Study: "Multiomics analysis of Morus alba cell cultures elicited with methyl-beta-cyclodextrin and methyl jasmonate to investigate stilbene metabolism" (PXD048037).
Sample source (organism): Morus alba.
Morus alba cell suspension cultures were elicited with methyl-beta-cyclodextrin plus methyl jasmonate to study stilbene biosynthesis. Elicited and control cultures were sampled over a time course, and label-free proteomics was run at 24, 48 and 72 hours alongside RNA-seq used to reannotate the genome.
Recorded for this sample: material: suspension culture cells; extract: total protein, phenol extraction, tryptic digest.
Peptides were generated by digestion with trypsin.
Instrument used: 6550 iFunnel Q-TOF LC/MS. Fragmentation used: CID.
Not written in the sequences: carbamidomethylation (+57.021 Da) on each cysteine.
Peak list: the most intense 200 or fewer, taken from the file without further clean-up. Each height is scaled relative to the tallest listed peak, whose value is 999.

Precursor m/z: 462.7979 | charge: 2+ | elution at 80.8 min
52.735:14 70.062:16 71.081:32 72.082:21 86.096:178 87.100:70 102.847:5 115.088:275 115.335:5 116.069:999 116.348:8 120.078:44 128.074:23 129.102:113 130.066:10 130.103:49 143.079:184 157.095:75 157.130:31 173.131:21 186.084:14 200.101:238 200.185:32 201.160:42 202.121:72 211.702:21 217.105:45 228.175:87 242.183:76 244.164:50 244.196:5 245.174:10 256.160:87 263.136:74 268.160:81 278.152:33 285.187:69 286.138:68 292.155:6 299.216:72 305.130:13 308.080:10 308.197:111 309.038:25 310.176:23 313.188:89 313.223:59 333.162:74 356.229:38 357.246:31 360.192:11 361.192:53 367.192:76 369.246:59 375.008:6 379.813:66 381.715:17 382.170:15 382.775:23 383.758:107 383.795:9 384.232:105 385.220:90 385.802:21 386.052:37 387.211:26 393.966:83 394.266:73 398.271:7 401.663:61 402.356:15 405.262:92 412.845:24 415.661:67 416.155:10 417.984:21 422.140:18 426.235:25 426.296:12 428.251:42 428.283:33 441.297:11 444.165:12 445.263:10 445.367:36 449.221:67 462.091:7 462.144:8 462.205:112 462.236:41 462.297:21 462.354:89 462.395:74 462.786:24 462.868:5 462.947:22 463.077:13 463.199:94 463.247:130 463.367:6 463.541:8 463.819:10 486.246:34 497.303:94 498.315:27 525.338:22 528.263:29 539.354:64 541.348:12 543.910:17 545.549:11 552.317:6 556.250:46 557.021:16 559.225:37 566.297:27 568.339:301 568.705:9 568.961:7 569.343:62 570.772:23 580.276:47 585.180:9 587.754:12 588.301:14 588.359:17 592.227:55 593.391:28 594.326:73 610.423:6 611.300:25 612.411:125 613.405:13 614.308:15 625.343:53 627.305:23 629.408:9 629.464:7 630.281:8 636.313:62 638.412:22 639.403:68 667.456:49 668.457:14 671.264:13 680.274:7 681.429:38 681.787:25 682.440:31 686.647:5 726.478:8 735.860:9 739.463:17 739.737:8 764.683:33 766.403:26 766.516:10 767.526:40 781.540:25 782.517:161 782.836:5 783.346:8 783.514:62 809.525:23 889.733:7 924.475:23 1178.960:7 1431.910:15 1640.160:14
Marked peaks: 116.069 y1 +P | 244.164 y2 +K | 357.246 y3 +L | 428.283 y4 +A | 612.411 y6 +AL | 782.517 y8 +GL | 143.079 b1 +[Carbamyl]-V | 200.101 b2 +G | 313.188 b3 +L | 384.232 b4 +A | 497.303 b5 +L | 568.339 b6 +A | 681.429 b7 +L | 809.525 b8 +K | 405.262 b8^2 | 115.088 a1 | 285.187 a3 | 356.229 a4 | 242.183 int. LK | 313.223 int. ALK | 369.246 int. LALA | 70.062 immonium P | 72.082 immonium V | 86.096 immonium L/I | 569.343 b6+i | 783.514 y8+i
Interpretation: [Carbamyl]-VGLALALKP - high, 90%
Mods: carbamylation on the N-terminus
Calculated mass: 923.5804 Da
Protein match: Mitochondrial outer membrane protein porin of 34 kDa (L484_001516, W9QZM5)
Location: 268-276
Neutral mass: 923.581 Da
Residues whose order the peaks leave open: none